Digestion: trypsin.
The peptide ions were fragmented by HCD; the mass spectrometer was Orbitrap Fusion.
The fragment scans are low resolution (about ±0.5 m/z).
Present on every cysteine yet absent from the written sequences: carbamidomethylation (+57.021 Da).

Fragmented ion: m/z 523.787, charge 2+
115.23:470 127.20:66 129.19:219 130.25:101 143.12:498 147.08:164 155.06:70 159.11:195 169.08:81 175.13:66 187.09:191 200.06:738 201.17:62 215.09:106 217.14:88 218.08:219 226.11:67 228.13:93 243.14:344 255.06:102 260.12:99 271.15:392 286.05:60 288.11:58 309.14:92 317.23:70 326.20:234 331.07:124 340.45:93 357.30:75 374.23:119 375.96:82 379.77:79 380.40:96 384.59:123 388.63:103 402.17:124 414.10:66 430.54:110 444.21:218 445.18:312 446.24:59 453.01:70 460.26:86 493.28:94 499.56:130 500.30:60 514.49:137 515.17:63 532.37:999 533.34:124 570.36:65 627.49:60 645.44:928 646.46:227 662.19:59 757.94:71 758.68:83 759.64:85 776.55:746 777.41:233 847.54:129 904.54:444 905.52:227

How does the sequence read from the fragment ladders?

The precursor at m/z 523.787 with charge 2+ has a neutral mass of 1045.559 Da.

y-ion series, C-terminus onward, starting at 19.018 (water plus a proton):
y1 147.08: +128.06 = K/Q
y2 218.08: +71.00 = A
y3 317.23: +99.15 = V
y 445.18: +127.95 = tentatively K/Q, or A + G, order unknown
y 532.37: +87.19 = S
y 645.44: +113.07 = L/I
y 776.55: +131.11 = M
y 847.54: +70.99 = A
y 904.54: +57.00 = G
Going from the last y ion to the whole peptide (MH+): 142.03 = a mass that would fit A + A

b series (read from the N-terminus; start 1.007, a proton):
b2 143.12: +142.11 = a mass that would fit A + A
b3 200.06: +56.94 = G
b4 271.15: +71.09 = A
b5 402.17: +131.02 = M

Result: <gap 142.11>GAMLS<gap 127.95>VA(K/Q), incomplete where a mass is shown. Read L as L or I.

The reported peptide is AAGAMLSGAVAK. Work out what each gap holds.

AA accounts for the 142.11 gap (calc. 142.074).
GA accounts for the 127.95 gap (calc. 128.059).
Peptide mass: 1045.559 Da (calculated).

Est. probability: 99%
Annotated peaks: y1 at 147.08; y2 at 218.08; y3 at 317.23; y5 at 445.18; y6 at 532.37; y7 at 645.44; y8 at 776.55; y9 at 847.54; y10 at 904.54; y10^2+ at 453.01; b2 at 143.12; b3 at 200.06; b4 at 271.15; b5 at 402.17; y1-H2O at 129.19; y7-H2O at 627.49; y8-H2O^2+ at 379.77; a2 at 115.23; a4 at 243.14; a5 at 374.23; y5 M+1 at 446.24; y6 M+1 at 533.34; y7 M+1 at 646.46; y8 M+1 at 777.41; y10 M+1 at 905.52